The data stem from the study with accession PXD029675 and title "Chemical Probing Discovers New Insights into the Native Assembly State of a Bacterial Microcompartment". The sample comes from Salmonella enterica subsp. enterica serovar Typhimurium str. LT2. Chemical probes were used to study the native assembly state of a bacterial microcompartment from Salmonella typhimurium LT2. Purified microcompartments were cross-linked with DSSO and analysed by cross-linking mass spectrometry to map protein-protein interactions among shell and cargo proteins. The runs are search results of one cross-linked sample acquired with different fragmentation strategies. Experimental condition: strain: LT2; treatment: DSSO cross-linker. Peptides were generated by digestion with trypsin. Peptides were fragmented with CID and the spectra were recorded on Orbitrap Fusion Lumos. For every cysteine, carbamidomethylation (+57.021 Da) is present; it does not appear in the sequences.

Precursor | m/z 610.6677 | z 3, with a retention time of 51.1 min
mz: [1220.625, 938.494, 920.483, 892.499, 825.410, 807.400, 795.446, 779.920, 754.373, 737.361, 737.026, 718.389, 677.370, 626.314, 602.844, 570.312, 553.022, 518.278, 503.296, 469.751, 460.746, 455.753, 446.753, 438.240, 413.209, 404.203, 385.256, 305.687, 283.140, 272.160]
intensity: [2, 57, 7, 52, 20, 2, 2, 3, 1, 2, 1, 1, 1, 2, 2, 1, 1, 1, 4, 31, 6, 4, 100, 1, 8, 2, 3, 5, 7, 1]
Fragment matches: 385.256 -> y3 +PIR | 305.687 -> y5^2 +PQ | 795.446 -> y7 +GQ | 892.499 -> y8 +P | 446.753 -> y8^2 | 503.296 -> y9^2 +I | 602.844 -> y11^2 +QA | 779.920 -> y14^2 +PEQ | 272.160 -> b3 +VAT | 626.314 -> b6 +PEQ | 754.373 -> b7 +Q | 825.410 -> b8 +A | 938.494 -> b9 +I | 1220.625 -> b12 +PGQ | 438.240 -> y8-NH3^2 | 807.400 -> b8-H2O | 920.483 -> b9-H2O | 283.140 -> internal-PGQ
Proposed sequence: VATPEQQAIPGQPQPIR (99%)
Mods: none; Formula: C80H132N24O25; Monoisotopic mass: 1828.9795 Da; Mass error: +0.9 ppm; Explained intensity: 82%; Bond coverage: 8 of 16; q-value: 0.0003; Stretches of unproven order: V1-T3, P4-Q6, G11-Q12, P13-Q14, P15-R17